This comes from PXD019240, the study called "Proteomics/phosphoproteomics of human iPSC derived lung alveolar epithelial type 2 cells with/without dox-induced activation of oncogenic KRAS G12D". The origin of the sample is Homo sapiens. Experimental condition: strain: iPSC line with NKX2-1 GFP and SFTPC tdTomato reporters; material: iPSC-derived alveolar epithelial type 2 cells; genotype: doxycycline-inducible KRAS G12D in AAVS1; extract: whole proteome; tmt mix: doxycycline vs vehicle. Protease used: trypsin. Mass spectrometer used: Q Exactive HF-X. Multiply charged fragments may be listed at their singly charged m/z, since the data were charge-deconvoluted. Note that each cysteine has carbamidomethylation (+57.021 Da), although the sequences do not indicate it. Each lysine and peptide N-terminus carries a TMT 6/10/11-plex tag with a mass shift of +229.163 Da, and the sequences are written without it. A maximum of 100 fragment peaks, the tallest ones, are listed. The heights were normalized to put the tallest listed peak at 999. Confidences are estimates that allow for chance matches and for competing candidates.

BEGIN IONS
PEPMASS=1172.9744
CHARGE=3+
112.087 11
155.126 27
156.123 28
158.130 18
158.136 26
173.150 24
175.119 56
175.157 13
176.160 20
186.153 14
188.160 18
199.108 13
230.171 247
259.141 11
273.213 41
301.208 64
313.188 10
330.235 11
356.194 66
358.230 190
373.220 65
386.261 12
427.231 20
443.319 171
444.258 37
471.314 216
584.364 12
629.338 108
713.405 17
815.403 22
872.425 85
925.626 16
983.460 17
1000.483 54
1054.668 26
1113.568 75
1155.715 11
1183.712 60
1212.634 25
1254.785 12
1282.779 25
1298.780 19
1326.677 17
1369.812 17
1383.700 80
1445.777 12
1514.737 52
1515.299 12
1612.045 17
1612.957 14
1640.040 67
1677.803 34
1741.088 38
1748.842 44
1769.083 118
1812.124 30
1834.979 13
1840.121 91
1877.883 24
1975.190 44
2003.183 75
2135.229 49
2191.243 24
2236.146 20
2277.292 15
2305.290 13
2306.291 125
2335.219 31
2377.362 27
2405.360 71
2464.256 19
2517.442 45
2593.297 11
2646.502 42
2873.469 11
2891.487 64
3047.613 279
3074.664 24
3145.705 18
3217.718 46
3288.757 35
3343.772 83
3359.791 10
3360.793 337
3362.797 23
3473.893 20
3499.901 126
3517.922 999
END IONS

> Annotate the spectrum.
175.119 = y1; 373.220 = y3; 444.258 = y4; 629.338 = y6; 815.403 = y8; 872.425 = y9; 1000.483 = y10; 1113.568 = y11; 1212.634 = y12; 1326.677 = y13; 1383.700 = y14; 1514.737 = y15; 1677.803 = y16; 1748.842 = y17; 1877.883 = y18; 301.208 = b1; 358.230 = b2; 471.314 = b3; 925.626 = b5; 1054.668 = b6; 1183.712 = b7; 1282.779 = b8; 1640.040 = b9; 1769.083 = b10; 1840.121 = b11; 2003.183 = b12; 2191.243 = b14; 2305.290 = b15; 2517.442 = b17; 259.141 = y2-NH3; 356.194 = y3-NH3; 427.231 = y4-NH3; 983.460 = y10-NH3; 1515.299 = y24-NH3++; 273.213 = a1; 330.235 = a2; 443.319 = a3; 1155.715 = a7; 1254.785 = a8; 1612.045 = a9; 1741.088 = a10; 1812.124 = a11; 1975.190 = a12; 2277.292 = a15; 199.108 = internal PT; 584.364 = internal PKE; 713.405 = internal PKEE; 112.087 = imm(R-NH3); 230.171 = intact tag

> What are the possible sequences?
AGIPKEEVKEAYMGNVLQGGEGQAPTR
How sure: almost certain

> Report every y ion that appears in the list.
y1, y3, y4, y6, y8, y9, y10, y11, y12, y13, y14, y15, y16, y17 and y18.

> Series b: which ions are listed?
b1, b2, b3, b5, b6, b7, b8, b9, b10, b11, b12, b14, b15 and b17.